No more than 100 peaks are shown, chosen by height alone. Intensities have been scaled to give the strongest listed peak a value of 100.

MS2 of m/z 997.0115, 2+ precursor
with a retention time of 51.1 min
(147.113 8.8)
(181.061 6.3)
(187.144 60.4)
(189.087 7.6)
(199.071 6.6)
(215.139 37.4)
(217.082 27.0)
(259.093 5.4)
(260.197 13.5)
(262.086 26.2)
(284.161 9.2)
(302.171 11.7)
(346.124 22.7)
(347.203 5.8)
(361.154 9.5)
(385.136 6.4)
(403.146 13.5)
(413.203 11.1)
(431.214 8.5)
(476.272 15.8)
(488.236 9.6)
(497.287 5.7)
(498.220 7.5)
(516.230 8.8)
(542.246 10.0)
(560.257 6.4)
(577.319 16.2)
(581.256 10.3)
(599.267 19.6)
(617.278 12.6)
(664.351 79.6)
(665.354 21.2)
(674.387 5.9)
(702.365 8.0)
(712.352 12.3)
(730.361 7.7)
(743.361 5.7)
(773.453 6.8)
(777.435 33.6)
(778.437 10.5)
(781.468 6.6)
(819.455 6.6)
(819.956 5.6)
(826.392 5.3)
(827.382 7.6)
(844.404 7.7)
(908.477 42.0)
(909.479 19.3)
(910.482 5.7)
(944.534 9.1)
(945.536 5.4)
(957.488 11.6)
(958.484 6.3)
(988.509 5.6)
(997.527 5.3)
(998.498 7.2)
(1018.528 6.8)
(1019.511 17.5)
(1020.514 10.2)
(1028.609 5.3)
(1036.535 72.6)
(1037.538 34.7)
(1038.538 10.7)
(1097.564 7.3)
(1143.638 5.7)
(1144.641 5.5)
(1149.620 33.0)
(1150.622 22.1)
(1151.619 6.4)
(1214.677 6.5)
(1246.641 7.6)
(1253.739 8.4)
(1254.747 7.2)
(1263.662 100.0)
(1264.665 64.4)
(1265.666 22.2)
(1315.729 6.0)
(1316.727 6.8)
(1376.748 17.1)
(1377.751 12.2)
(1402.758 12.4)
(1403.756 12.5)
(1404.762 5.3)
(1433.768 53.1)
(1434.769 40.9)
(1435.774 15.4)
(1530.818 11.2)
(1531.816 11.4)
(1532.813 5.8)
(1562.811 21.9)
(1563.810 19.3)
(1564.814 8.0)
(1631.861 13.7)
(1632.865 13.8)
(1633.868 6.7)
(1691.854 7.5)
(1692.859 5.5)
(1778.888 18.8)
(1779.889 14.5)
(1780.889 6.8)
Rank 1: TLSEEGINIQMISTSEIK, 99%
Modified residues: none
Molecular formula: C84H145N21O32S
Precursor error: -0.0 ppm
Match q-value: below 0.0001
Measured neutral mass: 1992.008 Da
Order not fixed by the main ion series: T1-L2, S15-E16
Peak annotations:
- y1 +K, 147.113
- y2 +I, 260.197
- y4 +SE, 476.272
- y5 +T, 577.319
- y6 +S, 664.351
- y7 +I, 777.435
- y8 +M, 908.477
- y9 +Q, 1036.535
- y10 +I, 1149.620
- y11 +N, 1263.662
- y12 +I, 1376.748
- y13 +G, 1433.768
- y14 +E, 1562.811
- y15 +E, 1691.854
- y16 +S, 1778.888
- b2 +TL, 215.139
- b3 +S, 302.171
- b4 +E, 431.214
- b5 +E, 560.257
- b6 +G, 617.278
- b7 +I, 730.361
- b8 +N, 844.404
- b9 +I, 957.488
- y9-H2O, 1018.528
- y9-NH3, 1019.511
- y11-NH3, 1246.641
- b3-H2O, 284.161
- b4-H2O, 413.203
- b5-H2O, 542.246
- b6-H2O, 599.267
- b7-H2O, 712.352
- b8-H2O, 826.392
- b8-NH3, 827.382
- a2, 187.144
- a7, 702.365
- int. ST, 189.087
- int. SE-H2O, 199.071
- int. SE, 217.082
- int. EE, 259.093
- int. SEE, 346.124
- int. SEEG, 403.146
- y6 M+1, 665.354
- y7 M+1, 778.437
- y8 M+1, 909.479
- y8 M+2, 910.482
- b9 M+1, 958.484
- y9-NH3 M+1, 1020.514
- y9 M+1, 1037.538
- y9 M+2, 1038.538
- y10 M+1, 1150.622
- y10 M+2, 1151.619
- y11 M+1, 1264.665
- y11 M+2, 1265.666
- y12 M+1, 1377.751
- y13 M+1, 1434.769
- y13 M+2, 1435.774
- y14 M+1, 1563.810
- y14 M+2, 1564.814
- y15 M+1, 1692.859
- y16 M+1, 1779.889
- y16 M+2, 1780.889

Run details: The material is from Cupriavidus necator H16. The sample: strain: H16 (DSM 428); genome: GCA_000009285.2; material: whole cells; setting: chemostat steady state; medium: minimal medium, ammonium limitation (fructose carbon source); dilution rate: 0.20 per hour. The protease here was trypsin. Acquisition details: instrument Q Exactive HF, fragmentation HCD.